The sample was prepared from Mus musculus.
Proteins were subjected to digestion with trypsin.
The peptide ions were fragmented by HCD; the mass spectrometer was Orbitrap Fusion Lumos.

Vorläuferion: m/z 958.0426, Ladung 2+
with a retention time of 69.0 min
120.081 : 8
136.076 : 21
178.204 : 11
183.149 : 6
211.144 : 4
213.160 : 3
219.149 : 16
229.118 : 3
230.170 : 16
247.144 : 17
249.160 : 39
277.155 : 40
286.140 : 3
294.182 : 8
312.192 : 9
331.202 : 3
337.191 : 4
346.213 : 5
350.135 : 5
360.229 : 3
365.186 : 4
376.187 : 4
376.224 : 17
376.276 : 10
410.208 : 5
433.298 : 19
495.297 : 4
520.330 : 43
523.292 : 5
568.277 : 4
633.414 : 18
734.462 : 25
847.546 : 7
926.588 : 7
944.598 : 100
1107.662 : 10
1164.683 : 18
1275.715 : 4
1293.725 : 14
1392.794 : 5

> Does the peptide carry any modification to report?
Yes, the peptide carries a TMT 6/10/11-plex tag on K15.

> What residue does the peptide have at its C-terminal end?
K (lysine).

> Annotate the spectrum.
- immonium F, 120.081
- immonium Y, 136.076
- PL-CO internal, 183.149
- PL internal, 211.144
- IV internal, 213.160
- VF-CO internal, 219.149
- VE internal, 229.118
- intact tag, 230.170
- VF internal, 247.144
- a2, 249.160
- b2, 277.155
- VEG internal, 286.140
- PLT-H2O internal, 294.182
- PLT internal, 312.192
- VFV internal, 346.213
- EGY internal, 350.135
- IVF internal, 360.229
- FVE internal, 376.187
- b3, 376.224
- y1, 376.276
- y2, 433.298
- a4, 495.297
- y3, 520.330
- b4, 523.292
- y4, 633.414
- y5, 734.462
- y6, 847.546
- y7-H2O, 926.588
- y7, 944.598
- y8, 1107.662
- y9, 1164.683
- y10-H2O, 1275.715
- y10, 1293.725
- y11, 1392.794

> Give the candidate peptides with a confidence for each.
1. YIVFVEGYPLTISGK[+229.1629]	0.99

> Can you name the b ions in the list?
b2, b3 and b4.